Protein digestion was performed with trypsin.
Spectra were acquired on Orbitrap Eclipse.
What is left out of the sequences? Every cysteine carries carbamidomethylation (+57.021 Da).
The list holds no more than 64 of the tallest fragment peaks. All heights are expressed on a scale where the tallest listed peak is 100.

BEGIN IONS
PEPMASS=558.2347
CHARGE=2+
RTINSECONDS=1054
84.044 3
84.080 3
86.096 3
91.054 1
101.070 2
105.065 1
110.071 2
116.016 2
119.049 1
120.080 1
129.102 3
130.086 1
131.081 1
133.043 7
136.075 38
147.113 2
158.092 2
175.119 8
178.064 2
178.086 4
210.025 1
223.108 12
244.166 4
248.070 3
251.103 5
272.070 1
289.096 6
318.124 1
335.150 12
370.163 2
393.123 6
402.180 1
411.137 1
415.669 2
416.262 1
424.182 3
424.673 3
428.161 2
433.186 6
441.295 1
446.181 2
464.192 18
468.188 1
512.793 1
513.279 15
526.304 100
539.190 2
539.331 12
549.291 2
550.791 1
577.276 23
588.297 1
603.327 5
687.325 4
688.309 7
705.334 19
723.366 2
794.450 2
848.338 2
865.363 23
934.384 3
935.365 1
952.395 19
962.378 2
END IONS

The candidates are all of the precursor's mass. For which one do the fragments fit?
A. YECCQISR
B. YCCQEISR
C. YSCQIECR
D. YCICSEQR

Final answer: C, YSCQIECR.

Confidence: very high
Fragment ions: 175.119 = y1, 335.150 = y2, 464.192 = y3, 577.276 = y4, 705.334 = y5, 865.363 = y6, 433.186 = y6++, 952.395 = y7, 251.103 = b2, 411.137 = b3, 539.190 = b4, 158.092 = y1-NH3, 318.124 = y2-NH3, 446.181 = y3-H2O, 687.325 = y5-H2O, 688.309 = y5-NH3, 848.338 = y6-NH3, 424.182 = y6-H2O++, 424.673 = y6-NH3++, 934.384 = y7-H2O, 935.365 = y7-NH3, 468.188 = y7-NH3++, 393.123 = b3-H2O, 223.108 = a2, 248.070 = SC internal, 289.096 = CQ internal, 402.180 = CQI internal, 84.044 = Imm-E-H2O, 86.096 = Imm-L/I, 101.070 = Imm-Q, 133.043 = Imm-C(cam), 136.075 = Imm-Y